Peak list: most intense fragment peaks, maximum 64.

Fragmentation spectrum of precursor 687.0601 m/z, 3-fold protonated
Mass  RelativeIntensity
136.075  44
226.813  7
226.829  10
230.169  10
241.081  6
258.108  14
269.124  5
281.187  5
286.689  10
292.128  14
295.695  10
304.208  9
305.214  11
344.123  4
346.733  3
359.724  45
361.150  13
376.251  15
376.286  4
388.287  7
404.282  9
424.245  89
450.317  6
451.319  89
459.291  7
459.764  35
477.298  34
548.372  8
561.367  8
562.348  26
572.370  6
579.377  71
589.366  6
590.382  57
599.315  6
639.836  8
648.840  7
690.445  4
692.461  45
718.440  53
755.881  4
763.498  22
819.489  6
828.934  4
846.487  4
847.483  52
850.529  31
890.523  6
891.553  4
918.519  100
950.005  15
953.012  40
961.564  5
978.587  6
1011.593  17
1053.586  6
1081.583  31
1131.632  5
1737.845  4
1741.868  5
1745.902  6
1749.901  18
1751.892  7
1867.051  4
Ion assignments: b6 at 918.519, y1 at 451.319, y2 at 579.377, b3 at 590.382, b4 at 718.440, b5 at 847.483, y3 at 692.461, imm Y at 136.075, b2 at 477.298, b7 at 1081.583, y5 at 850.529, y2-NH3 at 562.348, y4 at 763.498, b1 at 376.251, internal-YQ at 292.128, internal-QE at 258.108, whole tag at 305.214, y2-H2O at 561.367, b2-H2O at 459.291, a6 at 890.523, a5 at 819.489, a7 at 1053.586, y6 at 978.587, b3-H2O at 572.370, y6-NH3 at 961.564, a4 at 690.445, y3++ at 346.733
Leading candidate: [TMTpro]-ATLQEAYQSALQK[TMTpro] [0.99]
Modified residues: a TMTpro tag on the N-terminus and a TMTpro tag on K13 | Chemical formula: C79[13C]14H153N19[15N]4O28 | Calculated mass: 2058.1607 Da | Precursor mass error: -1.1 ppm | Matched intensity: 63% | Cleavages seen: 12 of 12 | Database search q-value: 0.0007 | Stretches of unproven order: none

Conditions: For digestion, trypsin was used. Recorded on Orbitrap Fusion Lumos.